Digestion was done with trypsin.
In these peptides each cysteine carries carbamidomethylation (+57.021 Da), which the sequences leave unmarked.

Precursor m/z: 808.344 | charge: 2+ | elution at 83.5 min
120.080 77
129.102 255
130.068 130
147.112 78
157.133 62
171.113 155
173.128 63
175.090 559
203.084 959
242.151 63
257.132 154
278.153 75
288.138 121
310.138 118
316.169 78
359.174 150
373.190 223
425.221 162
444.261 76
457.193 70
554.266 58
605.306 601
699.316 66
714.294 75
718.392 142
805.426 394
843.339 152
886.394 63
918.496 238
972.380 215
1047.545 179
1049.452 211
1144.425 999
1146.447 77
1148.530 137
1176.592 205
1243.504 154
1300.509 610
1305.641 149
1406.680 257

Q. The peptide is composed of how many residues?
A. 14 residues.

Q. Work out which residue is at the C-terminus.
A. Lysine, written K.

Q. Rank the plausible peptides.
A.
1. MAIGVGDEECEFMK	confident, 99%

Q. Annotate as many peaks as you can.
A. 120.080 -> immonium F, 129.102 -> y1-18, 147.112 -> y1, 171.113 -> int. IG, 175.090 -> a2, 203.084 -> b2, 242.151 -> int. AIG, 278.153 -> y2, 316.169 -> b3, 373.190 -> b4, 425.221 -> y3, 554.266 -> y4, 714.294 -> y5, 843.339 -> y6, 972.380 -> y7, 1144.425 -> y9, 1243.504 -> y10, 1300.509 -> y11
Likely also present: IPTEEELSIPTTMR, charge 2, m/z 808.91; its peaks: 605.306 -> y5, 699.316 -> b6, 718.392 -> y6, 805.426 -> y7, 1047.545 -> y9, 1176.592 -> y10, 1305.641 -> y11, 1406.680 -> y12